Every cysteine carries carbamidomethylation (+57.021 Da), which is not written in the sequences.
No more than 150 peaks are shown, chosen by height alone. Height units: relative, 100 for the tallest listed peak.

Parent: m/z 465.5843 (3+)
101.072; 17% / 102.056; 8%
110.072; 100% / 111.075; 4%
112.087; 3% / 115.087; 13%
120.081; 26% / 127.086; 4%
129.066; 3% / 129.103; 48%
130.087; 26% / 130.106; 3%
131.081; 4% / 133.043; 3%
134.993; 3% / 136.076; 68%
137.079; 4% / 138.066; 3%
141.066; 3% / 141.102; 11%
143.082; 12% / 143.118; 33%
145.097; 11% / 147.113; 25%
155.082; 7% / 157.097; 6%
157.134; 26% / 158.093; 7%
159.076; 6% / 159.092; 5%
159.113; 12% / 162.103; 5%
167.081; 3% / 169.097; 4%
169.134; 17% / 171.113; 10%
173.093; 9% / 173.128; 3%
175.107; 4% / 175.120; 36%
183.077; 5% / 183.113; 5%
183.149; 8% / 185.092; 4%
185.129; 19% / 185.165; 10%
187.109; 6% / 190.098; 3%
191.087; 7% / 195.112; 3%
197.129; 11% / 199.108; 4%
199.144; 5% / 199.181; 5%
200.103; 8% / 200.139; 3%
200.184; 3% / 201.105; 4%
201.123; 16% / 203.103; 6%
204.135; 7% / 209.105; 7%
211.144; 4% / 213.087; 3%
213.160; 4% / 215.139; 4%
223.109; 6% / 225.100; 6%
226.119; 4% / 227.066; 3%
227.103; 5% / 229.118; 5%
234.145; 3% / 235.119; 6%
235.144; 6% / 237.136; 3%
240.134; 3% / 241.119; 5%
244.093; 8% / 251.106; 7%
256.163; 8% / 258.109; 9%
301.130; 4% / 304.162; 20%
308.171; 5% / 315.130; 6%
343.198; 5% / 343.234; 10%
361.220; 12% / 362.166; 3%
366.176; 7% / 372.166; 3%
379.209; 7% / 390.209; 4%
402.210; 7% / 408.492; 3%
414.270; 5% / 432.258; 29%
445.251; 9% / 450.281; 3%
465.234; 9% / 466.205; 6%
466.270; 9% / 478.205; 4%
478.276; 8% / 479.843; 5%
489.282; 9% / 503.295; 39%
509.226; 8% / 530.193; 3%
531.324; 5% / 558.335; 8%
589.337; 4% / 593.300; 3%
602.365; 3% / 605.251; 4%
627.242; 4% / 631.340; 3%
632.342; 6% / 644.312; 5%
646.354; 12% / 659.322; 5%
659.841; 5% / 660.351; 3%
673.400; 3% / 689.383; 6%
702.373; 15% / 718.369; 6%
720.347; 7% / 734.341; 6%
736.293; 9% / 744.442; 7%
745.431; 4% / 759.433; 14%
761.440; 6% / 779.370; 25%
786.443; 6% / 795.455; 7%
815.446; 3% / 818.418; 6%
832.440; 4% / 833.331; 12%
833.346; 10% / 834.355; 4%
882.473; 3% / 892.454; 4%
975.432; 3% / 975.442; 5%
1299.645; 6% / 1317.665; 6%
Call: AVAHVN(deam)GEIAASVR
Posterior probability: 95%
Molecular formula: C59H99N19O20; Theoretical neutral mass: 1393.7314 Da; Intensity explained: 25%; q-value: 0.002; Protein match: Enolase (eno1, A0ABY3YS50); Organism: Streptomyces rimosus; Stretches of unproven order: A1-V2, A3-H4, G7-E8, S12-V13
Peak assignments:
| m/z | ion |
|---|---|
| 102.056 | immonium E |
| 110.072 | immonium H |
| 111.075 | immonium H iso1 |
| 112.087 | immonium R-NH3 |
| 143.118 | a2+ |
| 158.093 | y1-NH3+ |
| 171.113 | b2+ |
| 175.120 | y1+ |
| 308.171 | internal VAH |
| 343.198 | internal IAAS |
| 361.220 | y3+ |
| 379.209 | b4+ |
| 432.258 | y4+ |
| 450.281 | a5+ |
| 478.276 | b5+ |
| 503.295 | y5+ |
| 593.300 | b6+ |
| 779.370 | b8+ |
| 892.454 | b9+ |

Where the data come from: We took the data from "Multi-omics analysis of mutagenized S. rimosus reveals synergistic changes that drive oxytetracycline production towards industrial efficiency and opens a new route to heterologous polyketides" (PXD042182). The specimen is from Streptomyces rimosus subsp. rimosus. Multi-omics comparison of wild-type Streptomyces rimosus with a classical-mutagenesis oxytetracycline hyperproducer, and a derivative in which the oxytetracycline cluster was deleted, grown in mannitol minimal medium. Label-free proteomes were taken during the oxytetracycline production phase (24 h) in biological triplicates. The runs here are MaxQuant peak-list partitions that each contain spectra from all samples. Conditions of this sample: material: cells. Proteolysis: trypsin. The mass spectrometer was Q Exactive HF. Multiply charged fragments may be listed at their singly charged m/z, since the data were charge-deconvoluted.